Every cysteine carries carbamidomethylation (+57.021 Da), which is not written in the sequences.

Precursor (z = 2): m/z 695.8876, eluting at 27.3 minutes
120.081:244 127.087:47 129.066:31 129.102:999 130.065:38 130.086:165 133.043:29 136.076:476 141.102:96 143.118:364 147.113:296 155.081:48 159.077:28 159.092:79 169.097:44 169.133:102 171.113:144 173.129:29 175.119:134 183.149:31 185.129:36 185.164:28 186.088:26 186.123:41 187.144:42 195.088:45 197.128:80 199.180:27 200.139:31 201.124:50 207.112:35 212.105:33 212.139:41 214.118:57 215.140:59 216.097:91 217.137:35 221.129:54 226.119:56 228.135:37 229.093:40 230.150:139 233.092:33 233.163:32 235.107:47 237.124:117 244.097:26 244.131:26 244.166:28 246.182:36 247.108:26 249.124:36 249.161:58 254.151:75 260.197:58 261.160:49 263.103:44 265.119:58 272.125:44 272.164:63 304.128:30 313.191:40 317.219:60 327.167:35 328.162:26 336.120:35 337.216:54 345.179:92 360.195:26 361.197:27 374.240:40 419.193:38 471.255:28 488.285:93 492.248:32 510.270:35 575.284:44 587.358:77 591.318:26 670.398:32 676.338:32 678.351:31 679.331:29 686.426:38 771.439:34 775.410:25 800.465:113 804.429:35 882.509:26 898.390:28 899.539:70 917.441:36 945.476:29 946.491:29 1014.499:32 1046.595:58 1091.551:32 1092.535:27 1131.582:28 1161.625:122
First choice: TKDFVNVVNNLK
Certainty: 0.99
Alternative assignments: n/a
Chemical formula: C62H103N17O19; Explained intensity: 41%; Backbone bonds with an ion: 10 of 11; Precursor neutral mass: 1389.761 Da; Order not shown by the fragments: T1-K2
Identified fragments:
imm. F 120.081
y1-H2O 129.102
y1-NH3 130.086
y1 147.113
b2-H2O 212.139
b2 230.150
y2 260.197
internal VNV 313.191
b3-H2O 327.167
internal VNN 328.162
b3 345.179
y3 374.240
y4-NH3 471.255
y4 488.285
b4 492.248
y5 587.358
b5 591.318
y6 686.426
y7 800.465
b7 804.429
y8-NH3 882.509
y8 899.539
y9 1046.595
b10 1131.582
y10 1161.625

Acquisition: The protease used was trypsin. Fragmentation was carried out by HCD, with Q Exactive HF as the instrument.